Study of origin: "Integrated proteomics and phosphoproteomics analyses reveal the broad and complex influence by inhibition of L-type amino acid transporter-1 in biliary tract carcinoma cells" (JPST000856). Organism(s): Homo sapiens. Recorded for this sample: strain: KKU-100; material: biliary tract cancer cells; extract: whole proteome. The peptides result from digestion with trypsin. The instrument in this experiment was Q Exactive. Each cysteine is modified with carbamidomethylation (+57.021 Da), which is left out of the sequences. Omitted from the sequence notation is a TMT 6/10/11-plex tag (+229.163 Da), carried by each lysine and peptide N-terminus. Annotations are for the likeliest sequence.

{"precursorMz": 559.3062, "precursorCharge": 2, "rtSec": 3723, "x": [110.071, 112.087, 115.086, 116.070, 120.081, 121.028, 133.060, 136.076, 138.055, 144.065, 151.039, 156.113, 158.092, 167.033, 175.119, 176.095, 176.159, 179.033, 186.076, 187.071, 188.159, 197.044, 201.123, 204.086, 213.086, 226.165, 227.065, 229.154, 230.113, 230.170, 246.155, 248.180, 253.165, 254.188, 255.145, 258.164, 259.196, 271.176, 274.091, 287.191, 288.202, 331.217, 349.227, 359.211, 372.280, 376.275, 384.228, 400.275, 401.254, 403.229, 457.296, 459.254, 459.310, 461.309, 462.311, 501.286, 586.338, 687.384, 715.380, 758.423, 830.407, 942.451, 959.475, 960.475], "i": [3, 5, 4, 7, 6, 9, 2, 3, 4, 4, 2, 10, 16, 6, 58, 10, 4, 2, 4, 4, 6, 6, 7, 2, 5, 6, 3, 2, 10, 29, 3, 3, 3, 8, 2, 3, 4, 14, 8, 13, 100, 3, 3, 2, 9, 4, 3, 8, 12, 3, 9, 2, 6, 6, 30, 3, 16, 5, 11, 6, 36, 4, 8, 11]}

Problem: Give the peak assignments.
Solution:
ion	m/z
y2+	288.202
y1+	175.119
b6+	830.407
cleaved tag	230.170
y1-NH3+	158.092
b4+	586.338
y2-NH3+	271.176
b1+	287.191
b5+	715.380
b3+	457.296
a2+	372.280
b2+	400.275
Imm-R-NH3	112.087
a5+	687.384
a1+	259.196
internal-GE	187.071
y3+	403.229

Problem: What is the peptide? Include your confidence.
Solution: GLGEEDIR (99%)

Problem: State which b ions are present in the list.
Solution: b1, b2, b3, b4, b5 and b6.

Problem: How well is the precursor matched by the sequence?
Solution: Compared with the calculated m/z (559.3062), the error amounts to 0.0 ppm.